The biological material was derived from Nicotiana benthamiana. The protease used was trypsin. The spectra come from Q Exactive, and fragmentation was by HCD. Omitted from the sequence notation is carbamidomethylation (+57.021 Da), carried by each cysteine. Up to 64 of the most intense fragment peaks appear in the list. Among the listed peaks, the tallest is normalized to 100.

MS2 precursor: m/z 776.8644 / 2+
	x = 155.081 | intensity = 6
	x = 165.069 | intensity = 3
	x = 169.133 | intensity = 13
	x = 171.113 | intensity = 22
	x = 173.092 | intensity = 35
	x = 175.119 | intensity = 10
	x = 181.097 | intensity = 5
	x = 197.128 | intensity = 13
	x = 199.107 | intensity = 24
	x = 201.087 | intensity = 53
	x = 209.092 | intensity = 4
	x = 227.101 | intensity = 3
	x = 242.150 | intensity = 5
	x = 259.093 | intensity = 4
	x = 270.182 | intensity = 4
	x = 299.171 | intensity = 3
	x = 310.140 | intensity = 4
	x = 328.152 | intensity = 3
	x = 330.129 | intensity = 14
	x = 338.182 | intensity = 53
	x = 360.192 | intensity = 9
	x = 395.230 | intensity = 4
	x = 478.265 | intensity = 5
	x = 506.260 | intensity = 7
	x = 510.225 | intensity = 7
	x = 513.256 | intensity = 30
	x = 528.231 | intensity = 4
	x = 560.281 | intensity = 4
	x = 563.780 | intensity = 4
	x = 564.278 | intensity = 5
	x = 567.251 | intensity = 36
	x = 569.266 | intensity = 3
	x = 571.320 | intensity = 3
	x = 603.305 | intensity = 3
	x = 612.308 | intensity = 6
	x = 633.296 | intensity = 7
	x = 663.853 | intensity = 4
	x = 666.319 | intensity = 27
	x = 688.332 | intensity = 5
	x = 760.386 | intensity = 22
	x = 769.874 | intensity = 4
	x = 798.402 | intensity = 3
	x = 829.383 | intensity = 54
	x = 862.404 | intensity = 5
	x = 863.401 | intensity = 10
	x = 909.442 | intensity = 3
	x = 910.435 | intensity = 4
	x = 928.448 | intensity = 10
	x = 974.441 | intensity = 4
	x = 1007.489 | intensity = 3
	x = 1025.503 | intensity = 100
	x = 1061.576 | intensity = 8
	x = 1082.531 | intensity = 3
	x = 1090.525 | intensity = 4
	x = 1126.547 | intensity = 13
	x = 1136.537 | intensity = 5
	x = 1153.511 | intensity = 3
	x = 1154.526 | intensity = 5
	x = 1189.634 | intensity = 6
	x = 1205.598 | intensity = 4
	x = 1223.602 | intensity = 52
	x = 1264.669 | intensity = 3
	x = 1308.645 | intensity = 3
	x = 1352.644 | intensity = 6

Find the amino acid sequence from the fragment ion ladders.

The precursor m/z of 776.8644 at charge 2+ translates to a neutral mass of 1551.714 Da.

y ladder (C-terminus first), start = water + proton (19.018):
y1 175.119: +156.101 = R
y2 338.182: +163.063 = Y
y4 510.225: +172.043 = perhaps D + G (order unknown)
y5 567.251: +57.026 = G
y6 666.319: +99.068 = V
y7 829.383: +163.064 = Y
y8 928.448: +99.065 = V
y9 1025.503: +97.055 = P
y10 1126.547: +101.044 = T
y11 1223.602: +97.055 = P
y12 1352.644: +129.042 = E
How far from the last y ion to MH+? 200.08 = perhaps A + E (order unknown)

b ladder, starting at 1.007 for a proton, read from the N-terminus:
b2 201.087: +200.080 = perhaps A + E (order unknown)
b3 330.129: +129.042 = E
b5 528.231: +198.102 = perhaps P + T (order unknown)

That gives [200.080]EPTPVYVG[172.043]YR; these steps do not settle the rest.

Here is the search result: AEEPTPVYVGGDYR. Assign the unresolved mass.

200.080 Da is AE, whose residues add up to 200.080.
172.043 Da is GD, whose residues add up to 172.048.
Whole peptide: calculated 1551.721 Da, measured 1551.714.

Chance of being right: 0.99
Assignments:
169.13 PV-CO internal
171.11 PT-CO internal
173.09 a2
175.12 y1
181.10 PT-H2O internal
197.13 PV internal
199.11 PT internal
201.09 b2
209.09 EP-H2O internal
227.10 EP internal
259.09 EE internal
310.14 EPT-H2O internal
328.15 EPT internal
330.13 b3
338.18 y2
360.19 PVY internal
395.23 PTPV internal
510.23 y4
513.26 y9^2
528.23 b5
563.78 y10^2
564.28 y10^2 13C
567.25 y5
603.31 y11-H2O^2
612.31 y11^2
666.32 y6
829.38 y7
910.44 y8-H2O
928.45 y8
1007.49 y9-H2O
1025.50 y9
1126.55 y10
1205.60 y11-H2O
1223.60 y11
1352.64 y12